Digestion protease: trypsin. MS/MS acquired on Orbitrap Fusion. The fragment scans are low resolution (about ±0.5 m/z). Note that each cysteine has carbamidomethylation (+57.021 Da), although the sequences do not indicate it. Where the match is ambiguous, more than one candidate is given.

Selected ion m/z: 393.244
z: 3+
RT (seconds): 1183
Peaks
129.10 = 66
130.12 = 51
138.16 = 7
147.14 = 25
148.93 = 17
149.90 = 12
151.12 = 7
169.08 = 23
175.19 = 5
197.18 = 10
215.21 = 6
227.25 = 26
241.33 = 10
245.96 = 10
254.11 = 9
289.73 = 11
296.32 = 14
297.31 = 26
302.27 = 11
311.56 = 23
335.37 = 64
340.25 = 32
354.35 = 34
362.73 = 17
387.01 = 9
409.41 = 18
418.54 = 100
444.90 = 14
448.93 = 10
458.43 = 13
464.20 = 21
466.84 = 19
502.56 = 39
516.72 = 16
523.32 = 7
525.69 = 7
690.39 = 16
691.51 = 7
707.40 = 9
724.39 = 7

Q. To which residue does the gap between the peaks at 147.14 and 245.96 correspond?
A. The interval measures 98.82 and matches valine (V), residue mass 99.07.

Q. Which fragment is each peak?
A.
| m/z | ion |
|---|---|
| 147.14 | y1 +K |
| 245.96 | y2 +V |
| 241.33 | b4^2 |
| 289.73 | b5^2 +P |
| 707.40 | b6 +E |
| 354.35 | b6^2 |
| 418.54 | b7^2 +K |
| 466.84 | b8^2 +P |
| 516.72 | b9^2 +V |
| 464.20 | b4-NH3 |
| 409.41 | b7-H2O^2 |
| 129.10 | a1 or y1-H2O |

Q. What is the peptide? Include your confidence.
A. RRPAPEKPVK
Estimated probability: 99%
Could also be: none close

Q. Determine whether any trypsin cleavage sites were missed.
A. No cut occurred after R1, so the count is 1.